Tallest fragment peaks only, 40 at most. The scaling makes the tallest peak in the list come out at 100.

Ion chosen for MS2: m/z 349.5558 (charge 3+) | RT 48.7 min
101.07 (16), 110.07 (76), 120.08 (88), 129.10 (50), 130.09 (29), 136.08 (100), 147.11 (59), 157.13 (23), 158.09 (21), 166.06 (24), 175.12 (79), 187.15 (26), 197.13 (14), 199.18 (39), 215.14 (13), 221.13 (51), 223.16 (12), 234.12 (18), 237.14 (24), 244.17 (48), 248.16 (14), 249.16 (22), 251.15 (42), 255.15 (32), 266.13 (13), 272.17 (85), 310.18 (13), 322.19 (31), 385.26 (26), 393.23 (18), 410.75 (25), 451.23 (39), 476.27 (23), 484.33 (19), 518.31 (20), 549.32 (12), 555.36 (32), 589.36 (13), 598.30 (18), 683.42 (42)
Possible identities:
1) ILHQGLLPR (prob. 99%)
Modified residues: none
Chemical formula: C48H83N15O11
Matched intensity: 36%
From protein: Glucosamine/galactosamine-6-phosphate isomerase domain-containing protein (CAALFM_C209970CA, Q59YH1)
Protein positions: 130-138
Species: Candida albicans
What each peak is:
101.07	imm(Q)
110.07	imm(H)
158.09	y1-17
175.12	y1
199.18	a2
255.15	y2-17
272.17	y2
385.26	y3
410.75	y7^2
549.32	b5
555.36	y5
683.42	y6

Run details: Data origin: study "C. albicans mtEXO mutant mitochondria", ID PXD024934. Organism(s): Candida albicans. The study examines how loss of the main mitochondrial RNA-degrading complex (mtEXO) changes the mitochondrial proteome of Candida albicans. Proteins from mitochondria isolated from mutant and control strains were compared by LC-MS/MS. Conditions of this sample: material: isolated mitochondria; extract: FASP trypsin digest. Digest: trypsin. Mass spectrometer LTQ Orbitrap Elite, fragmentation HCD.